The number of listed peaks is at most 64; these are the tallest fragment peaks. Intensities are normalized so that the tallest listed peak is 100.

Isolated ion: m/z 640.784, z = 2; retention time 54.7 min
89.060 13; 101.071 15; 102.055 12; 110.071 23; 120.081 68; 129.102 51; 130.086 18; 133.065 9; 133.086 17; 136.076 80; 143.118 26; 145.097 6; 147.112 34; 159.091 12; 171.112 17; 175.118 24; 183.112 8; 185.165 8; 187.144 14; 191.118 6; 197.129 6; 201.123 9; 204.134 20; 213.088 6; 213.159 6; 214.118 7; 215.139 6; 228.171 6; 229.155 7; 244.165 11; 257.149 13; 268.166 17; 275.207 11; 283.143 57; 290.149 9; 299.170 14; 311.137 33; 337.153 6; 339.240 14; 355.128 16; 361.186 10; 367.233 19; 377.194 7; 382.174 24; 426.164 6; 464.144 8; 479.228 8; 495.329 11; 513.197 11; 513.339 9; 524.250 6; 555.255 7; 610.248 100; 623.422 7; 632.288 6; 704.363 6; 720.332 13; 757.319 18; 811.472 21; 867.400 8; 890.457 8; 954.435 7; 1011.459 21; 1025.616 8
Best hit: YFAAAFPSAC[+47.9847]GK
Confidence: fairly confident
Elemental formula: C58H81N13O18S; Calculated monoisotopic mass: 1279.5543 Da; Matched intensity: 53%; Backbone bonds with an ion: 9 of 11; Protein's organism: Bos taurus; Precursor neutral mass: 1279.553 Da
Peak annotations: 147.112 is y1 | 204.134 is y2 | 355.128 is y3 | 426.164 is y4 | 513.197 is y5 | 610.248 is y6 | 757.319 is y7 | 311.137 is b2 | 382.174 is b3 | 524.250 is b5 | 129.102 is y1-H2O | 130.086 is y1-NH3 | 283.143 is a2 | 214.118 is internal AAA | 290.149 is internal FAA | 361.186 is internal FAAA | 464.144 is internal PSAC[+47.9847]G | 120.081 is F immonium | 136.076 is Y immonium

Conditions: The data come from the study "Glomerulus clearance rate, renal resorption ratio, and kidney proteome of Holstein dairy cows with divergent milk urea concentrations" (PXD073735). Biological source: Bos taurus. Experimental condition: strain: German Holstein; material: kidney cortex and medulla; medium: total mixed ration, 15% crude protein. Digestion enzyme: trypsin. Spectrometer: Q Exactive HF.